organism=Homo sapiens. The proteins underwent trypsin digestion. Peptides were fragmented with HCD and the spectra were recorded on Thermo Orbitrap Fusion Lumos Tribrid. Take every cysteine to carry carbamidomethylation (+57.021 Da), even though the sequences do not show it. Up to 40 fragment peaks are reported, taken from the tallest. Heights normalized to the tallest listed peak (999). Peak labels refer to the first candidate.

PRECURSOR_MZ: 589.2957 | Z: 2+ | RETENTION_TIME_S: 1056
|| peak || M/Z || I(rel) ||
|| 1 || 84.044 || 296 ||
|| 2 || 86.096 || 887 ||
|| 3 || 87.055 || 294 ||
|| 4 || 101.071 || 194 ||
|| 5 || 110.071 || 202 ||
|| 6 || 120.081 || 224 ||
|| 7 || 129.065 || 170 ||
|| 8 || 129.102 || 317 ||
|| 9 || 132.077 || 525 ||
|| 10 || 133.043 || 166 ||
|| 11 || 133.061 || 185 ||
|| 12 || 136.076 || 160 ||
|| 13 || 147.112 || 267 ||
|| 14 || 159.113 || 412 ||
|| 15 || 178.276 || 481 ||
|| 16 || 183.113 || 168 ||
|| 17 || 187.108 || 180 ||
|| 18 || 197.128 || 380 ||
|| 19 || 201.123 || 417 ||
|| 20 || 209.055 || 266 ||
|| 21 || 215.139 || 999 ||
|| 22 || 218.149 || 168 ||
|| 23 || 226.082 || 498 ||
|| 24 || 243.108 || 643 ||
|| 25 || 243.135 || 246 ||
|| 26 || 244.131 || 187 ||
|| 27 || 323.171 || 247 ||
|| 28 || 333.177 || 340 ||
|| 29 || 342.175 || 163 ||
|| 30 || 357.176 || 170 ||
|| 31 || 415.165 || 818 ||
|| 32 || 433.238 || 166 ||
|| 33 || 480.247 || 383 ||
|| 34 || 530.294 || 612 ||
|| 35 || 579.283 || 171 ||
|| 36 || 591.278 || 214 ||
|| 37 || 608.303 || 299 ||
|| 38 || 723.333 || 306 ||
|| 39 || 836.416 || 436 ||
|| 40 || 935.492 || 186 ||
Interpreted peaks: 147.112 -> y1+ +K; 333.177 -> y3+ +GE; 480.247 -> y4+ +F; 608.303 -> y5+ +Q; 723.333 -> y6+ +D; 836.416 -> y7+ +L; 935.492 -> y8+ +V; 243.108 -> b2+ +NQ; 342.175 -> b3+ +V; 129.102 -> y1-H2O+; 591.278 -> y5-NH3+; 226.082 -> b2-NH3+; 87.055 -> a1+; 357.176 -> int(LDQ); 84.044 -> immonium E-H2O; 86.096 -> immonium L/I; 101.071 -> immonium Q; 120.081 -> immonium F
Proposed sequence: NQVLDQFGEK, almost certain
Modified residues: none
Chemical formula: C51H80N14O18
Monoisotopic mass: 1176.5775 Da
Precursor error: -0.6 ppm
Bond coverage: 7 of 9
Protein's organism: Homo sapiens
Order taken from the database: N1-Q2, G8-E9